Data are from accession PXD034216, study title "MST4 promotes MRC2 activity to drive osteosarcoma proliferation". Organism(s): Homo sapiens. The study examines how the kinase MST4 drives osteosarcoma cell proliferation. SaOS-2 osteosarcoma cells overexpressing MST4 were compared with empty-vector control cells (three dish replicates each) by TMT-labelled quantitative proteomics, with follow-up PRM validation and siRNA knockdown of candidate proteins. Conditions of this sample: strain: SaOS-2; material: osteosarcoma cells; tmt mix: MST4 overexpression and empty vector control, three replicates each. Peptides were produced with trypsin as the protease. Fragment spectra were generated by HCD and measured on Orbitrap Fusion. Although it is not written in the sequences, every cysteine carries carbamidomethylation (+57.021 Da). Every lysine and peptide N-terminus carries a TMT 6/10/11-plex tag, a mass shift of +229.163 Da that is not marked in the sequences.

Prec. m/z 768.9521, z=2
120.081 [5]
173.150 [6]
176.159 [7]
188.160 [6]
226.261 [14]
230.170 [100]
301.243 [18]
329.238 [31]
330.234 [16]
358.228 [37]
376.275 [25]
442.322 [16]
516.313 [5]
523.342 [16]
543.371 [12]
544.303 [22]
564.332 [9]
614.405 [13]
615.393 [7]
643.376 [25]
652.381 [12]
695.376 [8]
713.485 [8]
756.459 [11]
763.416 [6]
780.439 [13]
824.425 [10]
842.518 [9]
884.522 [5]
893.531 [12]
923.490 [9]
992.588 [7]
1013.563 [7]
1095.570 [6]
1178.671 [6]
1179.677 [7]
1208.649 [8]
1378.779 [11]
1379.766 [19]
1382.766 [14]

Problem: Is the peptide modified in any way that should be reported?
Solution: Negative.

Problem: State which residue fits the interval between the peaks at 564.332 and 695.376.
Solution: The gap amounts to 131.044; the matching residue is methionine (M) at residue mass 131.040.

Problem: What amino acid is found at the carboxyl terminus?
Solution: The residue is lysine (K).

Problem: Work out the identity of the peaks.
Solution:
230.170 → tag ion
301.243 → a1
329.238 → b1
376.275 → y1
442.322 → b2
543.371 → b3
564.332 → y3
614.405 → b4
695.376 → y4
713.485 → b5
824.425 → y5
842.518 → b6
923.490 → y6
1095.570 → y8
1208.649 → y9

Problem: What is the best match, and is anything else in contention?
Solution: VLTAVEMGMK
Estimated probability: 0.90
Other contenders: -
Likely interfering peptide: QWVIQEFK (2+), giving y2 523.342, b2 544.303, b3 643.376, y3 652.381, b4 756.459, y4 780.439, b5 884.522, y5 893.531, b6 1013.563, y7 1178.671